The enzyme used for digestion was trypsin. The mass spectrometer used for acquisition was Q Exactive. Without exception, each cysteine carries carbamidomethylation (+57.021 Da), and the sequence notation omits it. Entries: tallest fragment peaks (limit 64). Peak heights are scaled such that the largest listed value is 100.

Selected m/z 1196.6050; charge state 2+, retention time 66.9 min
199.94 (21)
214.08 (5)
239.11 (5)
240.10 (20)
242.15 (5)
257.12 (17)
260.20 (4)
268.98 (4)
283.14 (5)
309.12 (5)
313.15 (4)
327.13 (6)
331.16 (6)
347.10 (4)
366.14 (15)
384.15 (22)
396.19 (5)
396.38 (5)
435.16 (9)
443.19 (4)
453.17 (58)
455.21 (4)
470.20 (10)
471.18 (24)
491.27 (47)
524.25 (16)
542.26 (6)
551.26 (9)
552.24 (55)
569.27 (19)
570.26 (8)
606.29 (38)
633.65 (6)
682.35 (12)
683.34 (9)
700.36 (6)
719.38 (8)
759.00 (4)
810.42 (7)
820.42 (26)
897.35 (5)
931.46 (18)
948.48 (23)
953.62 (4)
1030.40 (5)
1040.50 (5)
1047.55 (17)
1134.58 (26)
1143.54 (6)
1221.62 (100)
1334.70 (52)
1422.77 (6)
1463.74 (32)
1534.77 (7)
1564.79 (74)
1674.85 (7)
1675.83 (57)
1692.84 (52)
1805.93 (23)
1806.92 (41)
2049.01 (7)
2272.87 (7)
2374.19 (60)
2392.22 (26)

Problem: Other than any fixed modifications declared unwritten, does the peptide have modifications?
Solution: No modification to report.

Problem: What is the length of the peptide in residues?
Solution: 22 amino acid residues.

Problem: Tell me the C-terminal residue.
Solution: It is lysine (K).

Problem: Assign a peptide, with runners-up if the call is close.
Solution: QQSGSVIQTEISSVQTLDCALK
Estimated confidence: high, 99%
Could also be: none in contention

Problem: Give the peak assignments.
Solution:
mz,ion
239.11,b_2-H2O
240.10,b_2-NH3
242.15,internal IQ
257.12,b_2
260.20,y_2
327.13,b_3-NH3
331.16,internal SGSV
347.10,internal DCA
384.15,b_4-NH3
470.20,b_5-H2O
471.18,b_5-NH3
491.27,y_4
569.27,b_6-H2O
570.26,b_6-NH3
606.29,y_5
682.35,b_7-H2O
683.34,b_7-NH3
700.36,b_7
719.38,y_6
810.42,b_8-H2O
820.42,y_7
931.46,y_8-NH3
948.48,y_8
1040.50,b_10-H2O
1047.55,y_9
1134.58,y_10
1221.62,y_11
1334.70,y_12
1463.74,y_13
1564.79,y_14
1674.85,y_15-H2O
1675.83,y_15-NH3
1692.84,y_15
1805.93,y_16